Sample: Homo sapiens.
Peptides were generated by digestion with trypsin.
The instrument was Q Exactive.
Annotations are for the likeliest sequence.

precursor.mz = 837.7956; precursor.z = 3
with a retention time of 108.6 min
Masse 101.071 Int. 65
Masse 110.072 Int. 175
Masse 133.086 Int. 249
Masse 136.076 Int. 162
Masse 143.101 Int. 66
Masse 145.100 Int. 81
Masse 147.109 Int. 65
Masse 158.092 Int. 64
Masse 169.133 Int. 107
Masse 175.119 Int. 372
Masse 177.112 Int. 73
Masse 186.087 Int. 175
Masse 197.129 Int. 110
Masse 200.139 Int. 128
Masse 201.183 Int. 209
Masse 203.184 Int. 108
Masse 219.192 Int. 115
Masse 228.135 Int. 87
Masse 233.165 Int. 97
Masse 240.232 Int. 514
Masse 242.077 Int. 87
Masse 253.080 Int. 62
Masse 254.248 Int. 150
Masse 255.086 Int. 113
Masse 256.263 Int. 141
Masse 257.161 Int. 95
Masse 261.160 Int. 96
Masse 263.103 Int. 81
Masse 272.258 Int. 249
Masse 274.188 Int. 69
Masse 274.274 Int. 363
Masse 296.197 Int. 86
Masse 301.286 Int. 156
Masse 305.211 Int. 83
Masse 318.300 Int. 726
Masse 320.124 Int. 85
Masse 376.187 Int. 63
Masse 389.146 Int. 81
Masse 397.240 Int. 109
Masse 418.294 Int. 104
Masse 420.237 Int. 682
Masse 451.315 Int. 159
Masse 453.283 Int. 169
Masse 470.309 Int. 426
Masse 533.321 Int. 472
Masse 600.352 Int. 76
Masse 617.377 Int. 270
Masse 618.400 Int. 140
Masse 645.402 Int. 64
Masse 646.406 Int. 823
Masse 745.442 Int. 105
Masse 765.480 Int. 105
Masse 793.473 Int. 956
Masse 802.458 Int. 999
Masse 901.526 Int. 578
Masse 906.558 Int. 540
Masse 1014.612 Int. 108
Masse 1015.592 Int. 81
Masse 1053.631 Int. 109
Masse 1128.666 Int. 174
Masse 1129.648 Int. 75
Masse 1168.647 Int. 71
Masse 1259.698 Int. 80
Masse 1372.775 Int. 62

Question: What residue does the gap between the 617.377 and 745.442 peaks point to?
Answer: Peak-to-peak difference 128.065; matches glutamine (Q), residue mass 128.059.

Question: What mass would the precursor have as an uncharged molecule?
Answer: The calculation (m/z − 1.00728) × 3 returns 2510.365 Da.

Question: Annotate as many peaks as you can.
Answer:
ion	m/z
y1	175.12
y2	274.19
y4	470.31
y5	617.38
y6	745.44
y7	802.46
y8	901.53
y9	1014.61
y10	1128.67
y11++	600.35
b1	420.24
b2	533.32
b3	646.41
b4	793.47
b5	906.56
b6	1053.63
b7	1168.65
y1-NH3	158.09
y2-NH3	257.16
y4-NH3	453.28
a4	765.48
internal-PV-CO	169.13
internal-AN	186.09
internal-PV	197.13
internal-NL-CO	200.14
internal-NL	228.14
internal-LF-CO	233.17
internal-LF	261.16
internal-FD	263.10
internal-PVV	296.20
internal-FDG	320.12
internal-LFD	376.19
immonium Q	101.07
intact tag	305.21

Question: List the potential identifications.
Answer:
#1 [+304.2054]-DILFLFDGSANLVGQFPVVR, probability 99%

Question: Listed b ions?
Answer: b1, b2, b3, b4, b5, b6 and b7.

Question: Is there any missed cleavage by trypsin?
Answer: The peptide contains none.